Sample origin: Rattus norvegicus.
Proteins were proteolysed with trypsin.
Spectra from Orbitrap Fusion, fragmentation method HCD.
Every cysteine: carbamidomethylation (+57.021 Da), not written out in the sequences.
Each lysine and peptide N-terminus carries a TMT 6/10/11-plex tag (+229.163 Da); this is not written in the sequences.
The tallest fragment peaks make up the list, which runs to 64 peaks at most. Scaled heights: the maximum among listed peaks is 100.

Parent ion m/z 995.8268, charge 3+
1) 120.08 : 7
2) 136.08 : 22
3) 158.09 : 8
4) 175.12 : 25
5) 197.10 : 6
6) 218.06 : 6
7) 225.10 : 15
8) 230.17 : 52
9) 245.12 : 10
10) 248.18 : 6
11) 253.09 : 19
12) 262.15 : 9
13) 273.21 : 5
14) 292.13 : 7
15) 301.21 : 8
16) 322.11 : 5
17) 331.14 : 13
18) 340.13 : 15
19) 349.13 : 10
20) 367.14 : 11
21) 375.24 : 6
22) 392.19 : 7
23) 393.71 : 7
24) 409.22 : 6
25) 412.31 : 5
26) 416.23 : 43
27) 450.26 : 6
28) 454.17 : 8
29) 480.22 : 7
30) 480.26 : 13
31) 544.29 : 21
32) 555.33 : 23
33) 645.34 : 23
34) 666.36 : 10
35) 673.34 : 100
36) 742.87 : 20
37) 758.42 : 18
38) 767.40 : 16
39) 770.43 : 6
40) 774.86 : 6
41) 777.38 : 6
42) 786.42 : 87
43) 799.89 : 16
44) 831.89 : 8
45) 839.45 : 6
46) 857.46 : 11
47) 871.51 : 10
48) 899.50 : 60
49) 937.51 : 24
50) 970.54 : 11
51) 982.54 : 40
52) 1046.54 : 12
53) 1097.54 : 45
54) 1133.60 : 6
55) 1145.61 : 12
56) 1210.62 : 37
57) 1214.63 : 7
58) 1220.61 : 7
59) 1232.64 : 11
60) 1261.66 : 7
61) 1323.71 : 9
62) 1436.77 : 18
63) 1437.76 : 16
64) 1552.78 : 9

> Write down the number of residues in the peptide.
Residues: 24.

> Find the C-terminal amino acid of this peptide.
Arginine [R].

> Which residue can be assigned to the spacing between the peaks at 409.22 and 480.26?
That is a gap of 71.04, so it matches alanine (A) (residue mass 71.04).

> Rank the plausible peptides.
ADQELLM[Oxidation]YSHDNIICGITSVAFSR
Confidence in the match: 0.99
Next best: none

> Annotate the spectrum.
m/z 673.34: b4
m/z 786.42: b5
m/z 899.50: b6
m/z 230.17: tag ion
m/z 1097.54: y10
m/z 416.23: b2
m/z 982.54: b7-CH4SO
m/z 1210.62: y11
m/z 175.12: y1
m/z 937.51: y9
m/z 645.34: a4
m/z 136.08: immonium Y
m/z 544.29: b3
m/z 253.09: int. HD
m/z 758.42: a5
m/z 1437.76: y13
m/z 767.40: y7
m/z 225.10: int. SH
m/z 340.13: int. SHD
m/z 331.14: int. ICG
m/z 480.26: y4
m/z 1046.54: b7
m/z 1145.61: b8-CH4SO
m/z 1232.64: b9-CH4SO
m/z 367.14: int. HDN
m/z 245.12: y2-NH3
m/z 871.51: a6
m/z 666.36: y6
m/z 262.15: y2
m/z 1323.71: y12
m/z 1552.78: y14
m/z 831.89: b12(2+)
m/z 454.17: int. SHDN
m/z 301.21: b1
m/z 158.09: y1-NH3
m/z 392.19: y3-NH3
m/z 480.22: int. HDNI
m/z 120.08: immonium F
m/z 774.86: b11(2+)
m/z 218.06: int. CG
m/z 197.10: int. SH-CO
m/z 409.22: y3
m/z 273.21: a1
m/z 322.11: int. SHD-H2O

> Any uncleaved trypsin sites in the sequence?
It has none.

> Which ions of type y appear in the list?
y1, y2, y3, y4, y6, y7, y9, y10, y11, y12, y13 and y14.